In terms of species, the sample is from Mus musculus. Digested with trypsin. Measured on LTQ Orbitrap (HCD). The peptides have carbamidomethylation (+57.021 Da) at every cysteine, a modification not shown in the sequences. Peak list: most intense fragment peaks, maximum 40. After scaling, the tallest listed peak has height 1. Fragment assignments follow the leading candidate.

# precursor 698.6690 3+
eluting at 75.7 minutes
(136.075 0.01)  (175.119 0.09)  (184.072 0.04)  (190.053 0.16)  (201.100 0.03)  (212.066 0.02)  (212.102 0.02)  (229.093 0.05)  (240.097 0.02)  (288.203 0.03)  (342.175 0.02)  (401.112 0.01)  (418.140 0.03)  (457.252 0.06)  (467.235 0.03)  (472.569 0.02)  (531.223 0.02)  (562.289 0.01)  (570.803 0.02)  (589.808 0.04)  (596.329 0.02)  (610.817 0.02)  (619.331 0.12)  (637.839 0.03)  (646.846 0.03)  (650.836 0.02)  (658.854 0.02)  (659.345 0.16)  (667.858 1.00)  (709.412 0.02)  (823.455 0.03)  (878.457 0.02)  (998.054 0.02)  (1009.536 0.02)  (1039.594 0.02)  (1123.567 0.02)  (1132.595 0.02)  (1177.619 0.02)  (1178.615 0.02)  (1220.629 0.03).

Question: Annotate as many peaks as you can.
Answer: 175.119 [y1] | 190.053 [b1] | 201.100 [NN-CO internal] | 212.102 [PN internal] | 229.093 [NN internal] | 240.097 [b2-CH4SO] | 342.175 [NNL internal] | 401.112 [b3-NH3] | 418.140 [b3] | 457.252 [y4] | 531.223 [b4] | 562.289 [y9-NH3²⁺] | 570.803 [y9²⁺] | 596.329 [y5-NH3] | 610.817 [y10-NH3²⁺] | 619.331 [y10²⁺] | 659.345 [y11-NH3²⁺] | 667.858 [y11²⁺] | 709.412 [y6-NH3] | 823.455 [y7-NH3] | 1009.536 [y8-NH3] | 1123.567 [y9-NH3] | 1220.629 [y10-NH3]

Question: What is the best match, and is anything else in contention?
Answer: (+42.01)-M(+15.99)NNLNDPPNWNIRPNAR 99%

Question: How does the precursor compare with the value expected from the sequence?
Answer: The theoretical value, m/z 698.6693, yields a relative error of -0.4 ppm.

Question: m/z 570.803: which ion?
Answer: The ion observed at m/z 570.803 is y9²⁺. It represents the last 9 residues (NWNIRPNAR), charge 2+.